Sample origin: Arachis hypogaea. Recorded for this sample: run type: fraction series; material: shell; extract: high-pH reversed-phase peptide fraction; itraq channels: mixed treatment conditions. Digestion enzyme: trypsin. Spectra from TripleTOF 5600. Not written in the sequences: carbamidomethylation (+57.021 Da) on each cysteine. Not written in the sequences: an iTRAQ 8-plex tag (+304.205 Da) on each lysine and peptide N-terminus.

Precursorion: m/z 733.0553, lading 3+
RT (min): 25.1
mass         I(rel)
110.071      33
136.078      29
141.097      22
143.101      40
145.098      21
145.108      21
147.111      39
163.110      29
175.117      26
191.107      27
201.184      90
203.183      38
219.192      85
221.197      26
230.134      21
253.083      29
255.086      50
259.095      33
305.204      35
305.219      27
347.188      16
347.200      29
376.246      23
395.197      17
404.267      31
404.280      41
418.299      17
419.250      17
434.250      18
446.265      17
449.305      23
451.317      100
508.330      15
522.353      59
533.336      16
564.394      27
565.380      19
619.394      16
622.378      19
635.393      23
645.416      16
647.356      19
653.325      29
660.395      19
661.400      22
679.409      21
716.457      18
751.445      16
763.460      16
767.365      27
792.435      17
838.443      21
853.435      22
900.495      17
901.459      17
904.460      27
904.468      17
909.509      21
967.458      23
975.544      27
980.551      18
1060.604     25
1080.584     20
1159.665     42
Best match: AAEAQEALEEESLAK (prob. 0.90)
Modifications: only the fixed ones
Molecular formula: C80[13C]14H157N23[15N]2O34
Mass error: -13.4 ppm
Matched intensity: 13%
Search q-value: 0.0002
Residues the ladder does not order: A2-A4, Q5-E6, A7-E9, E10-L13
Identified fragments:
376.246 b1
451.317 y1
522.353 y2
647.356 b4
904.468 b6
980.551 y6